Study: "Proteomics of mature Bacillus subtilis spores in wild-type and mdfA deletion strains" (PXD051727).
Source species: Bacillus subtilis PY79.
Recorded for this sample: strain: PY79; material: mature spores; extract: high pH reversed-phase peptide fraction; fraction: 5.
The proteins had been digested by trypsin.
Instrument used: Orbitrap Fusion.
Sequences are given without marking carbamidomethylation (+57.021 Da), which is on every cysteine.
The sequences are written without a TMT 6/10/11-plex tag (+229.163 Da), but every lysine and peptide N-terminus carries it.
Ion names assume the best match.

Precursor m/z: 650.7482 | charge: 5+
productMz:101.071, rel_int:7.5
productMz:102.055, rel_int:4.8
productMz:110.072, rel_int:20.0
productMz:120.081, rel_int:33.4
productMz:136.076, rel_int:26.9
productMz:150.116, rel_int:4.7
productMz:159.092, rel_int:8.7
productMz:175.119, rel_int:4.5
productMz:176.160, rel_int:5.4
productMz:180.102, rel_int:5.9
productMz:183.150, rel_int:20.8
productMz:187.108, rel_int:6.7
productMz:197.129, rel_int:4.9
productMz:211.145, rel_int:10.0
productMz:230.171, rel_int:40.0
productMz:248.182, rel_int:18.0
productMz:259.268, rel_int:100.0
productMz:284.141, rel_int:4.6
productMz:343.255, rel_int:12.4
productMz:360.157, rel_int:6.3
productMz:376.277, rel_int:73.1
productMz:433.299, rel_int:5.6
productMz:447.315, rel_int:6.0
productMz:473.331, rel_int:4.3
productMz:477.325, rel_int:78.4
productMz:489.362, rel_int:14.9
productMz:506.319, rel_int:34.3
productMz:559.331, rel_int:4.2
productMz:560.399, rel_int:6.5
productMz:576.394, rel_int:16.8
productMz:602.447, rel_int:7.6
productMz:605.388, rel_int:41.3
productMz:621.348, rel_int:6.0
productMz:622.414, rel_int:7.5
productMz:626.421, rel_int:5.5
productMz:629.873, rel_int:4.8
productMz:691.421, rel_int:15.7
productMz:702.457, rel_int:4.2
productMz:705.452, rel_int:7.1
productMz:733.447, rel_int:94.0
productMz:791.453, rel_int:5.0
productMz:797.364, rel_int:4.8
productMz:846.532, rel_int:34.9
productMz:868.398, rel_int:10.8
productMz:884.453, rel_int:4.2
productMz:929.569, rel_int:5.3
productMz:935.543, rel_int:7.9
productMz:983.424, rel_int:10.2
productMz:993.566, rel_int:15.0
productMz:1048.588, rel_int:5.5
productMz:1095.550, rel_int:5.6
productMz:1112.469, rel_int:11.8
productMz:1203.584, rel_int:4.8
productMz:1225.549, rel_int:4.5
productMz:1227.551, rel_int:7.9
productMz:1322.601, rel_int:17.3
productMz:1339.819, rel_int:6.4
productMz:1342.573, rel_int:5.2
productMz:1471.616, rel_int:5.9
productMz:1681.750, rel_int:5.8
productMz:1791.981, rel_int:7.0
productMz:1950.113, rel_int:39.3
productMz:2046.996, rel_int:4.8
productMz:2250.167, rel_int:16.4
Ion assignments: y1+ (376.277), y2+ (477.325), y3+ (576.394), y4+ (691.421), y6+ (935.543), y15+ (2046.996), b1+ (343.255), b2+ (506.319), b3+ (605.388), b4+ (733.447), b5+ (846.532), b6+ (993.566), b6-CH4SO+ (929.569), a4+ (705.452), PL-CO internal (183.150), PL internal (211.145), FDP internal (360.157), imm. Q (101.071), imm. E (102.055), imm. F (120.081), imm. Y (136.076), tag ion (230.171)
Candidate: LYVQIM[Oxidation]PLEDANTYRFDPFDVTK
Estimated confidence: 0.90
Monoisotopic mass: 3248.6833 Da | Precursor error: +6.5 ppm | Share of listed intensity explained: 57% | Backbone bonds with an ion: 12 of 22 | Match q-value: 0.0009 | Residues whose order the peaks leave open: P7-L8, E9-D17, P18-F19